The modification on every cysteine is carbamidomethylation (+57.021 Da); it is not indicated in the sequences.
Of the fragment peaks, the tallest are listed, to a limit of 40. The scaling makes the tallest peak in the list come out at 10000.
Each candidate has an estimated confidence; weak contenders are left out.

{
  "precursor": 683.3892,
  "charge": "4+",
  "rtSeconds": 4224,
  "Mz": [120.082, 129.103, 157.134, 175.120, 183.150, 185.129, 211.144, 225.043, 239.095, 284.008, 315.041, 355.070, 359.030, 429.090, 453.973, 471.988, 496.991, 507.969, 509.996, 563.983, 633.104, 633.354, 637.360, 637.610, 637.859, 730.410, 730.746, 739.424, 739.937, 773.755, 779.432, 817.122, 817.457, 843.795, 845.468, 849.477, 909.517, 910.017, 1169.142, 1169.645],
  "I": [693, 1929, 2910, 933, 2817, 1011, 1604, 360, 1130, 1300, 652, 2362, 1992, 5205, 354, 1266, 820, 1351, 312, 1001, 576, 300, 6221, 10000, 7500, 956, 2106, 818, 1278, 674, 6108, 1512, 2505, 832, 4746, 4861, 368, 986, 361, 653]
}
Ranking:
1. AIPLFGNSLKPDSLRFQLETSLKR [0.90]
Modifications: none
Formula: C124H204N34O35
Calculated mass: 2729.5228 Da
Precursor mass error: +1.8 ppm
Protein: Aldo-keto reductase family 7 member A3 (AKR7A3, O95154)
Order taken from the database: A1-I2, G6-L9, P11-D12, S13-K23
Identified fragments:
- y1, 175.12
- y12^2+, 739.42
- y14^2+, 845.47
- y14^3+, 563.98
- y15^2+, 909.52
- y19^3+, 730.41
- y20^3+, 779.43
- y21^3+, 817.12
- y22^3+, 849.48
- y22^4+, 637.36
- b2, 185.13
- a2, 157.13
- F immonium, 120.08
- y22^4+ isotope, 637.61
- y22^4+ 2nd isotope, 637.86
- y19^3+ isotope, 730.75
- y21^3+ isotope, 817.46

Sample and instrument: In terms of species, the sample is from Homo sapiens. The enzyme used for digestion was trypsin. The method of fragmentation was HCD.